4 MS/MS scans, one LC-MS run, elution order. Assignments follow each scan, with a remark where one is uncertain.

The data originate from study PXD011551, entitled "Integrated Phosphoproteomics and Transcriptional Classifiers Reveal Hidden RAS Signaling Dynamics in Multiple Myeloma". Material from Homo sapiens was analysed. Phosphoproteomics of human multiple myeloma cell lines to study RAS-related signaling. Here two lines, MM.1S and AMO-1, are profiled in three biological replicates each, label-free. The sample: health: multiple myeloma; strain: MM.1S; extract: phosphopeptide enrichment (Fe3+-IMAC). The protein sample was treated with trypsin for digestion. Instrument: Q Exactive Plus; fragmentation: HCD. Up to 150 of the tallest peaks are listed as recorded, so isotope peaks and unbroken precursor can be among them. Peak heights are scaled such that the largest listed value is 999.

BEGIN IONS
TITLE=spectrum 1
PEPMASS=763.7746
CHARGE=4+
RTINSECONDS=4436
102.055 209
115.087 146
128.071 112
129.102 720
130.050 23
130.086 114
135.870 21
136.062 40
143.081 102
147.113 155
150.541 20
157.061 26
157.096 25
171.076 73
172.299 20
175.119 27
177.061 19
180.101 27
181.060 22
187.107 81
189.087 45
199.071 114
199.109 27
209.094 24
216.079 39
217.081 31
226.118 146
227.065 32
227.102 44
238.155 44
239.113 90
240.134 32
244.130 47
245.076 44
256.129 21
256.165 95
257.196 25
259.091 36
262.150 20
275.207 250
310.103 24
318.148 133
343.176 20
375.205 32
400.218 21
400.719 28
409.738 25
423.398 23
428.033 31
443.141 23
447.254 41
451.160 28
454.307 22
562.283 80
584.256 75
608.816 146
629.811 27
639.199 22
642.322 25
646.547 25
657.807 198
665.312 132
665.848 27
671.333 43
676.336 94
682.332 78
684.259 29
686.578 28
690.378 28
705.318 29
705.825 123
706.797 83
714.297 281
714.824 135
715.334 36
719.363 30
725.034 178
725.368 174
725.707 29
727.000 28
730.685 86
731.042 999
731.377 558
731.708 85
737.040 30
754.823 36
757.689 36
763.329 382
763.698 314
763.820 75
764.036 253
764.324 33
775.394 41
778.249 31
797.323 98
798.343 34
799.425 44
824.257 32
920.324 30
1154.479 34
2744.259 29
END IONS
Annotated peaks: no assignments
Top hit: none found

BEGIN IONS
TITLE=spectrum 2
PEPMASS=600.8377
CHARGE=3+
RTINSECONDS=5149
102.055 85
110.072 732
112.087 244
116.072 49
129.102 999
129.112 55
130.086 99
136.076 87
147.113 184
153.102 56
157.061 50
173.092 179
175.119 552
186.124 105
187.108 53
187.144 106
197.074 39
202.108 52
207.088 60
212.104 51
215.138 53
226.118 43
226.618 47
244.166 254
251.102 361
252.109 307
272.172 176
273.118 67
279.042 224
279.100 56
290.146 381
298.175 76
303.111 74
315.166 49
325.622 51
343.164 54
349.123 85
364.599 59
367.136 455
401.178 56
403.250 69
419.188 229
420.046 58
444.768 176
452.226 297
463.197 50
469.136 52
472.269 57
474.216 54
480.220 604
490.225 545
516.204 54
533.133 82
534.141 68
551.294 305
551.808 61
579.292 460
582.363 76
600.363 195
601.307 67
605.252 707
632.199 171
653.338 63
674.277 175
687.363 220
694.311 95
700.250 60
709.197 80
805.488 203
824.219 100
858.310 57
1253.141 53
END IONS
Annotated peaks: no assignments
Top hit: none found

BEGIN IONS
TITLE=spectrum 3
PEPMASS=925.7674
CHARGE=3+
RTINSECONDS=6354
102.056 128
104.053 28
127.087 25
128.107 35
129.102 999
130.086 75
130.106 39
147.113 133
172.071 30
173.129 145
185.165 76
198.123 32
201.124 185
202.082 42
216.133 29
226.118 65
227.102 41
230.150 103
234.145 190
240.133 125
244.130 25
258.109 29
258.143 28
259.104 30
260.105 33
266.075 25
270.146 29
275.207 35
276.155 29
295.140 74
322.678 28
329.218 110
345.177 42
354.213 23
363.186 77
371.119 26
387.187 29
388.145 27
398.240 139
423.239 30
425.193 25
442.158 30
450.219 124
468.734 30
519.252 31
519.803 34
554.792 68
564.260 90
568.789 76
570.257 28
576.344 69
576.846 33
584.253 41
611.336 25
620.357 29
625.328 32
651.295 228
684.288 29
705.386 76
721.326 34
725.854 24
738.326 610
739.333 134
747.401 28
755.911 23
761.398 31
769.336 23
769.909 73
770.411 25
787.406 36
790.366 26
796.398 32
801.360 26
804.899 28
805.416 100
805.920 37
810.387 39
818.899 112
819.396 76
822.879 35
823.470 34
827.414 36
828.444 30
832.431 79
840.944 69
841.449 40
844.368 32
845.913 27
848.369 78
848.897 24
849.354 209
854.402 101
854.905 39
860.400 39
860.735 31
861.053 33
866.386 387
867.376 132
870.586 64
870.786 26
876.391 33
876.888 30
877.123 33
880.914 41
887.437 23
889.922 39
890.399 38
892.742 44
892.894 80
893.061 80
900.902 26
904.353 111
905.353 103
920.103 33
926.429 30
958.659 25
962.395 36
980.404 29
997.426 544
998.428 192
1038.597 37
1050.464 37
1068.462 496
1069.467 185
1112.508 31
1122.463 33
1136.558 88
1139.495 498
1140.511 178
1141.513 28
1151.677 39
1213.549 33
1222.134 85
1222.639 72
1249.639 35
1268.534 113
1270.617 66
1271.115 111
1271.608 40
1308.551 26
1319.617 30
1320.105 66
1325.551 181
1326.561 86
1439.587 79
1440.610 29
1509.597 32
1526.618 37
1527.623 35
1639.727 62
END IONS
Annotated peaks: no assignments
Top hit: unidentified

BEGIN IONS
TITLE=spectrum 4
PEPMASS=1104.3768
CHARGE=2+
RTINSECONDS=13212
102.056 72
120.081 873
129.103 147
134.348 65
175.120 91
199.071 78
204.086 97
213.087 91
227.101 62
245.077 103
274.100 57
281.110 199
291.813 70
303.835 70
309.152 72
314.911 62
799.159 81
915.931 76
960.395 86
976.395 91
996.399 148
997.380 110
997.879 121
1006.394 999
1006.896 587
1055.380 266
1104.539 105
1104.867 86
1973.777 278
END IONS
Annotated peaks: no assignments
Top hit: unassigned